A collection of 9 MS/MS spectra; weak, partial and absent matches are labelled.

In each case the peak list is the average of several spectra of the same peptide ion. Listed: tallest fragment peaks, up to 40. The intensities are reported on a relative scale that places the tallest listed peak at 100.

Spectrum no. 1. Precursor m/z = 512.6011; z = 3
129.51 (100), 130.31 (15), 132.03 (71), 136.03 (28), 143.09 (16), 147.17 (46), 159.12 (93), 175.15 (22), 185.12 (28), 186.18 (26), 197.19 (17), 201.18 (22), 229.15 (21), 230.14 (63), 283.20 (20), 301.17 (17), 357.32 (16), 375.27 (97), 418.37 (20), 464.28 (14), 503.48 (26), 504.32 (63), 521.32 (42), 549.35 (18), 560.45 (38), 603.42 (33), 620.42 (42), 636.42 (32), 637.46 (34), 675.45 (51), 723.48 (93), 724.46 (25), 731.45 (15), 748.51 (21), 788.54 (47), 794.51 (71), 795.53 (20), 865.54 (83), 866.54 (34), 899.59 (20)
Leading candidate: KYNN(+0.98)VQLDGKPMK [low]; else KYN(+0.98)NVQLDGKPMK [low]
These differ only in where the modification sits.
Marked peaks (first sequence): y1 at 147.17; y3 at 375.27; y4 at 503.48; y5 at 560.45; y6 at 675.45; y7 at 788.54; b4 at 521.32; b5 at 620.42; b6 at 748.51; y3-H2O at 357.32; y8-NH3 at 899.59; b4-NH3 at 504.32; b5-NH3 at 603.42; b6-NH3 at 731.45; immonium Y at 136.03

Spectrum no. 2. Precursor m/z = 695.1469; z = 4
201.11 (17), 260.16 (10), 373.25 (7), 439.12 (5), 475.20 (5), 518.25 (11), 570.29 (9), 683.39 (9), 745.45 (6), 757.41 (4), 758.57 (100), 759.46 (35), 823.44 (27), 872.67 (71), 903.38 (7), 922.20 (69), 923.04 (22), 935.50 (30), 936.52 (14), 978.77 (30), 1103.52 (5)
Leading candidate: KNVNLPGVIVDLPTLTDKDKEDILK [high]
Marked peaks: y2 at 260.16; y3 at 373.25; y6 at 745.45; y9 at 1103.52; y13^2 at 758.57; y15^2 at 872.67; y16^2 at 922.20; y17^2 at 978.77; b9 at 935.50; b10^2 at 518.25; b4-NH3 at 439.12; b9+i at 936.52

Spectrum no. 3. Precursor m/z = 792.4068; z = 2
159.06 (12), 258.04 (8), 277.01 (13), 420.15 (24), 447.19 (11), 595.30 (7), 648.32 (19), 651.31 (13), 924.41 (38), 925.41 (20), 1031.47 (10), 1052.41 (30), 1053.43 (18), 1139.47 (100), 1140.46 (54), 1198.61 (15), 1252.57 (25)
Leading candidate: IAFLSQEFEVSASR [high]
Marked peaks: y4 at 420.15; y6 at 648.32; y8 at 924.41; y9 at 1052.41; y10 at 1139.47; y11 at 1252.57; y8+i at 925.41; y9+i at 1053.43; y10+i at 1140.46

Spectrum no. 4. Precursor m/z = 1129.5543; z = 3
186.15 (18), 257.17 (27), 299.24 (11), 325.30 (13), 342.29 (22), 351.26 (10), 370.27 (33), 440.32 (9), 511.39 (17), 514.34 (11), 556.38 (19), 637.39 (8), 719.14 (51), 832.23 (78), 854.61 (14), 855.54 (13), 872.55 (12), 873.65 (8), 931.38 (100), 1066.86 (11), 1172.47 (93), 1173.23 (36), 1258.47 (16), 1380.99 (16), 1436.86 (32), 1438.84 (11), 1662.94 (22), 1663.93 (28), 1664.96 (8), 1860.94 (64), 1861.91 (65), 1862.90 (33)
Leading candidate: GGAIAWANMGDPNASIPTPEPVVMRPMFGAFGK [high]
Marked peaks: y3 at 351.26; y13 at 1436.86; y13^2 at 719.14; y15 at 1662.94; y15^2 at 832.23; y17 at 1860.94; y17^2 at 931.38; y20^2 at 1066.86; y22^2 at 1172.47; y26^2 at 1380.99; b3 at 186.15; b4 at 299.24; b5 at 370.27; b6 at 556.38; b9 at 872.55; a5 at 342.29; y24^2 or b25-H2O^2 at 1258.47; b9+i at 873.65; y15+i at 1663.93; y17+i at 1861.91

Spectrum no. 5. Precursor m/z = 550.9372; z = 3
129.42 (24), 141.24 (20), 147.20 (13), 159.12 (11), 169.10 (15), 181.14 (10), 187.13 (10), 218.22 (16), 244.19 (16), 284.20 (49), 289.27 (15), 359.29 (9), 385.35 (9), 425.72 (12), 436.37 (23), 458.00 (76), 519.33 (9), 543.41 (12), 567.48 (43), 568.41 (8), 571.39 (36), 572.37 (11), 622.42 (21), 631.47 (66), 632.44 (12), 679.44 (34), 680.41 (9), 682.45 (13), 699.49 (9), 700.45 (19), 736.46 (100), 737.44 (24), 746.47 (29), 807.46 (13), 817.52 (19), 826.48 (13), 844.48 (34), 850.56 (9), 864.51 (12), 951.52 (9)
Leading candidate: KDDVIESGAGGGEFAAK [very high]
Marked peaks: y1 at 147.20; y2 at 218.22; y3 at 289.27; y4 at 436.37; y6 at 622.42; y7 at 679.44; y8 at 736.46; y9 at 807.46; y10 at 864.51; y11 at 951.52; b2 at 244.19; b3 at 359.29; b5 at 571.39; b6 at 700.45; b8 at 844.48; b8-H2O at 826.48; a5 at 543.41; b5+i at 572.37; y7+i at 680.41; y8+i at 737.44

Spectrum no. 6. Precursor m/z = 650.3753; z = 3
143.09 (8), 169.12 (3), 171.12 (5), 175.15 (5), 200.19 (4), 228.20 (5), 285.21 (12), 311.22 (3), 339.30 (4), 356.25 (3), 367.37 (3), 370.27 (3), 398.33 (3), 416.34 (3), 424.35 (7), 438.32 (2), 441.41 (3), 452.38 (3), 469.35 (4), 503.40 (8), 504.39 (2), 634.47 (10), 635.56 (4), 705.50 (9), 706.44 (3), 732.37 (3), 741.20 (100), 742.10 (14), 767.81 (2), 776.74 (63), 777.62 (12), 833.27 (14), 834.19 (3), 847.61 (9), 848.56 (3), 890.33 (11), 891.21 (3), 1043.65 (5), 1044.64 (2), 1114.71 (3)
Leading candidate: GLNLAPLRAPVAAAMSAAVR [very high]
Marked peaks: y1 at 175.15; y4 at 416.34; y5 at 503.40; y6 at 634.47; y7 at 705.50; y9 at 847.61; y11 at 1043.65; y12 at 1114.71; y15^2 at 741.20; y16^2 at 776.74; y17^2 at 833.27; y18^2 at 890.33; b2 at 171.12; b3 at 285.21; b5 at 469.35; b5-NH3 at 452.38; a5 at 441.41; y5+i at 504.39; y6+i at 635.56; y7+i at 706.44; y9+i at 848.56; y11+i at 1044.64

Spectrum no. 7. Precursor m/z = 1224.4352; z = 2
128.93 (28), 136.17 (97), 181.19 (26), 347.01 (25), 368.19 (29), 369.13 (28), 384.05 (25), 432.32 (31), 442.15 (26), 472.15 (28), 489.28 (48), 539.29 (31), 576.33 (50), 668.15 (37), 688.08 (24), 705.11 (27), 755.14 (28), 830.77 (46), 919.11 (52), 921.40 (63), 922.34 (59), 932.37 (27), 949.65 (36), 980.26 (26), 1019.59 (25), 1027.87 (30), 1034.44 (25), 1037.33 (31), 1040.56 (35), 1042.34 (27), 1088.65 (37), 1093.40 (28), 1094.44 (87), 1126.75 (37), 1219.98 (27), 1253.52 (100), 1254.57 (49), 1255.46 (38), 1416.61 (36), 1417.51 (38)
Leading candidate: FGYC(+57.02)GTTDEYC(+57.02)GDGC(+57.02)Q(+0.98)SGPC(+57.02)R [very high]
Marked peaks: y3 at 432.32; y4 at 489.28; y5 at 576.33; y9 at 1037.33; y10 at 1094.44; y12 at 1417.51; y16^2 at 932.37; b3 at 368.19; y4-NH3 at 472.15; immonium Y at 136.17

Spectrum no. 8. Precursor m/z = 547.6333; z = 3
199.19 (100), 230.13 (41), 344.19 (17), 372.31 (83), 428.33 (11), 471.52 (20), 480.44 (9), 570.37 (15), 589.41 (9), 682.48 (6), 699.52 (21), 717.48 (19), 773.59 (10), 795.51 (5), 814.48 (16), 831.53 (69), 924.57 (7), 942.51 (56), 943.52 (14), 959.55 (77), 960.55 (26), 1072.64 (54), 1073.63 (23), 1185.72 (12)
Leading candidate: ILNDLIQNESEPKK [high]
Marked peaks: y3 at 372.31; y6 at 717.48; y7 at 831.53; y8 at 959.55; y8^2 at 480.44; y9 at 1072.64; y10 at 1185.72; b6 at 682.48; b8 at 924.57; y5-H2O at 570.37; y7-NH3 at 814.48; y8-NH3 at 942.51; y8-H2O^2 at 471.52; a2 at 199.19; a4 at 428.33; y8-NH3+i at 943.52; y8+i at 960.55; y9+i at 1073.63

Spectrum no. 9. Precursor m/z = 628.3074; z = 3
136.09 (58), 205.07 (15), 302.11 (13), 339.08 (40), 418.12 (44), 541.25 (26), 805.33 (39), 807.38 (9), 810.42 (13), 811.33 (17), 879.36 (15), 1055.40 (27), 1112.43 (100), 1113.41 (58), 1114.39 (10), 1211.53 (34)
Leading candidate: GKQQVMVGYSDSGKDAGR [high]
Marked peaks: y4 at 418.12; y6^2 at 302.11; y8 at 805.33; y10 at 1055.40; y11 at 1112.43; y12 at 1211.53; b5 at 541.25; b8-H2O at 810.42; b8-NH3 at 811.33; immonium Y at 136.09; y11+i at 1113.41

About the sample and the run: The sample was taken from Zea mays. Peptide fragmentation: HCD. Low-resolution MS/MS; allow 0.5 m/z on fragment masses.